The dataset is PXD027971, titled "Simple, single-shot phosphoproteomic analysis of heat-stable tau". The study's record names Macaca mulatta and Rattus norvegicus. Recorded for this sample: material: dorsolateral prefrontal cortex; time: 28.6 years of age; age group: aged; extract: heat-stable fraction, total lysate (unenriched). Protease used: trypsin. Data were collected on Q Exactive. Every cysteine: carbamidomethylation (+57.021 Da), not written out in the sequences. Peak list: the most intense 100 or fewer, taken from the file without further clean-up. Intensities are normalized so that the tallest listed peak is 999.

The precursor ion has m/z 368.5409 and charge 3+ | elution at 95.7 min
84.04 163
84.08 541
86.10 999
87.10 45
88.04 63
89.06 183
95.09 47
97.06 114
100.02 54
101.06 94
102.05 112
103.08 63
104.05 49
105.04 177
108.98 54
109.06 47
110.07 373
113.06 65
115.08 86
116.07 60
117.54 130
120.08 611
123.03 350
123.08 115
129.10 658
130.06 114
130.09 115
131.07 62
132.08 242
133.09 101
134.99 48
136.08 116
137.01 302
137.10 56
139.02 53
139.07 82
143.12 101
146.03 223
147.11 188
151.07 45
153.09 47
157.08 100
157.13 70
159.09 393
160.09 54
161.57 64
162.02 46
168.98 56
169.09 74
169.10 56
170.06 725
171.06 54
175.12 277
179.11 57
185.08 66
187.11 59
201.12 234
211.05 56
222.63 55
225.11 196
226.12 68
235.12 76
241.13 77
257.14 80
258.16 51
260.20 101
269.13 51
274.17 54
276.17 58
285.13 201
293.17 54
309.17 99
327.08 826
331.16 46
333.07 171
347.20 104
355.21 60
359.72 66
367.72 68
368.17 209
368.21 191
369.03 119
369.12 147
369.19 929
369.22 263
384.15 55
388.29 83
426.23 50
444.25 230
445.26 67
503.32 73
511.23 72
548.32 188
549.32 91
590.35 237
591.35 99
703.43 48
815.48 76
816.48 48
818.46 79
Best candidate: WVDISDKLK - near certain, 99%
Molecular formula: C51H82N12O15
Precursor mass error: -1.3 ppm
Precursor neutral mass: 1102.601 Da
Ion assignments:
86.10: imm. L/I
129.10: y1-H2O
84.08: imm. K-NH3
159.09: imm. W
590.35: y5
147.11: y1
130.09: y1-NH3
260.20: y2
591.35: y5 13C
388.29: y3
818.46: y7
503.32: y4
88.04: imm. D
160.09: imm. W 13C
258.16: a2
703.43: y6
87.10: imm. L/I 13C